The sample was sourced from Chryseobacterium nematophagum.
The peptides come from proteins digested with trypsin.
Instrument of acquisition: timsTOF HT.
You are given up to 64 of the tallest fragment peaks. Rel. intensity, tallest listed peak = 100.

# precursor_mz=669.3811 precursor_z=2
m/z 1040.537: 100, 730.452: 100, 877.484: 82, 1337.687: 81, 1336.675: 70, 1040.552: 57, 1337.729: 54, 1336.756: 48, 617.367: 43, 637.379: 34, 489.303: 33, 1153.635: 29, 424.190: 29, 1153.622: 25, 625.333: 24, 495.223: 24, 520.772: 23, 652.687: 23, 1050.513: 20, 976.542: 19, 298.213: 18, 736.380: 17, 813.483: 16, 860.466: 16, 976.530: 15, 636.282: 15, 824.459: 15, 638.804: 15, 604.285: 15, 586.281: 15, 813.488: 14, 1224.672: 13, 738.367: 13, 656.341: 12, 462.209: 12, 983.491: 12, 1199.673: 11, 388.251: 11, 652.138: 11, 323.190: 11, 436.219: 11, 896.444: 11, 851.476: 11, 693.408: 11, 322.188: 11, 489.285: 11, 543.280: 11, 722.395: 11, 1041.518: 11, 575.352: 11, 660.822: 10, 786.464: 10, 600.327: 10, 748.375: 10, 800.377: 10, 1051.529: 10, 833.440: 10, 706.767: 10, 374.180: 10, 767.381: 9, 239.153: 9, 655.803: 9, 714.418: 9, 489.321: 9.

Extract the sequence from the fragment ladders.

The uncharged mass of the precursor at m/z 669.3811 (2+) is 1336.748 Da.

With water plus a proton (19.018) as the starting point, the y ladder from the C-terminus reads:
y 388.251: +369.233 = an unread stretch
y 489.303: +101.052 = T
y 617.367: +128.064 = Q
y 730.452: +113.085 = L/I
y 877.484: +147.032 = M(+15.99)
y 1040.552: +163.068 = Y
y 1153.622: +113.070 = L/I
y 1224.672: +71.050 = A
Gap from the last y ion to MH+: 113.08 = L/I

These singly charged ions give only part of the sequence: LALYM(ox)LQT[369.233]. I and L are not distinguished.

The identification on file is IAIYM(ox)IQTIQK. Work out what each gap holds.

Gap 369.233 -> IQK (369.238)
Whole peptide: calculated 1336.742 Da, measured 1336.748.

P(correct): 99%
Peak assignments: {"y3 +IQK": 388.251, "y4 +T": 489.303, "y5 +Q": 617.367, "y6 +I": 730.452, "y7 +M(ox)": 877.484, "y8 +Y": 1040.552, "y8(2+)": 520.772, "y9 +I": 1153.622, "y10 +A": 1224.672, "b3 +IAI": 298.213, "y5-NH3": 600.327, "y7-CH4SO": 813.488, "y7-NH3": 860.466, "p-CH4SO(2+)": 637.379, "internal IYM(ox)": 424.190}